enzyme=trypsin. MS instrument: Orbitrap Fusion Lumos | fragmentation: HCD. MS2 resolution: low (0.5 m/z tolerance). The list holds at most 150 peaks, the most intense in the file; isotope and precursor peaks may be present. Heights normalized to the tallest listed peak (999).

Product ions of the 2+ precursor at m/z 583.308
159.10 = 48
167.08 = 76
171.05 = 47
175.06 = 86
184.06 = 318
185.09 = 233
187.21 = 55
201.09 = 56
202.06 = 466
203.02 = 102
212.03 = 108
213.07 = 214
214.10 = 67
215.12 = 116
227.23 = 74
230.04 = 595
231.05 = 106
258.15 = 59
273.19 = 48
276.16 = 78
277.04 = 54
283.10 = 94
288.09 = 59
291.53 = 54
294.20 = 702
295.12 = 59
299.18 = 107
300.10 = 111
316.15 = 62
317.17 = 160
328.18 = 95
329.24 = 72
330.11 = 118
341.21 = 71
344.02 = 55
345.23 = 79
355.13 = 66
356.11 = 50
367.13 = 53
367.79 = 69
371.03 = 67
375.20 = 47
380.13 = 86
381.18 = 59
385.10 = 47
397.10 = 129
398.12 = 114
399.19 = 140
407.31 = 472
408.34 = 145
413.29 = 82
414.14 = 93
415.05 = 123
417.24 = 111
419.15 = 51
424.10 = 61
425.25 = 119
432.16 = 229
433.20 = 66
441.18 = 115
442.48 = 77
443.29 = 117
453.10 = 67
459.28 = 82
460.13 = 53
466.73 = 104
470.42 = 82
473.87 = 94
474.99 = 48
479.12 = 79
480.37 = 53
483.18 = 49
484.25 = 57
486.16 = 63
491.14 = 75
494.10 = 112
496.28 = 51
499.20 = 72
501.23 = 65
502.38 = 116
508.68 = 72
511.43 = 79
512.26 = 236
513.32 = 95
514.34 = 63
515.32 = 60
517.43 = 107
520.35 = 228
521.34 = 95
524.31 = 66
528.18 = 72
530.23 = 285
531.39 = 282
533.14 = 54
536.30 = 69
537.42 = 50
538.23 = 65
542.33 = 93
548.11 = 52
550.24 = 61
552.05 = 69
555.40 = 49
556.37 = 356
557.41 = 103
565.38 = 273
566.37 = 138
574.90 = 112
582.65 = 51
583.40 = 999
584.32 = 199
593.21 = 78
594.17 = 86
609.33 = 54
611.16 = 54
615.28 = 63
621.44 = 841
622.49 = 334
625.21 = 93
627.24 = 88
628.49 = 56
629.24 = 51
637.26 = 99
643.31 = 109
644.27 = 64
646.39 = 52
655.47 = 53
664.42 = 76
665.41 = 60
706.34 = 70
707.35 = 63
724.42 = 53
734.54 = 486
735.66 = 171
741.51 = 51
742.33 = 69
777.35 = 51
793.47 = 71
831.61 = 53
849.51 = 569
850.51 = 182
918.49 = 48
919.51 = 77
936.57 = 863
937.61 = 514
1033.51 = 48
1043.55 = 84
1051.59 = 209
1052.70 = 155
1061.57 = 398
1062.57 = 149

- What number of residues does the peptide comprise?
  10 amino acid residues.

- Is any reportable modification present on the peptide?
  Negative.

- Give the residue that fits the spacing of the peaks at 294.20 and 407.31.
  Subtraction gives 113.11, which matches the residue mass of leucine or isoleucine (L/I) (113.08).

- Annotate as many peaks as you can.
  294.20 y2+ +FK, 407.31 y3+ +I, 520.35 y4+ +L, 621.44 y5+ +T, 734.54 y6+ +I, 367.79 y6++, 849.51 y7+ +D, 425.25 y7++, 936.57 y8+ +S, 1051.59 y9+ +D, 230.04 b2+ +ND, 317.17 b3+ +S, 432.16 b4+ +D, 646.39 b6+ +IT, 276.16 y2-H2O+, 502.38 y4-H2O+, 831.61 y7-H2O+, 918.49 y8-H2O+, 919.51 y8-NH3+, 1033.51 y9-H2O+, 212.03 b2-H2O+, 213.07 b2-NH3+, 299.18 b3-H2O+, 300.10 b3-NH3+, 414.14 b4-H2O+, 415.05 b4-NH3+, 528.18 b5-NH3+, 629.24 b6-NH3+, 742.33 b7-NH3+, 202.06 a2+, 408.34 y3+ M+1, 433.20 b4+ M+1, 521.34 y4+ M+1, 622.49 y5+ M+1, 735.66 y6+ M+1, 850.51 y7+ M+1, 937.61 y8+ M+1, 1052.70 y9+ M+1

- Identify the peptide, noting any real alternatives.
  NDSDITLIFK
Confidence: almost certain

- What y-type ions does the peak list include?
  y2, y3, y4, y5, y6, y7, y8 and y9.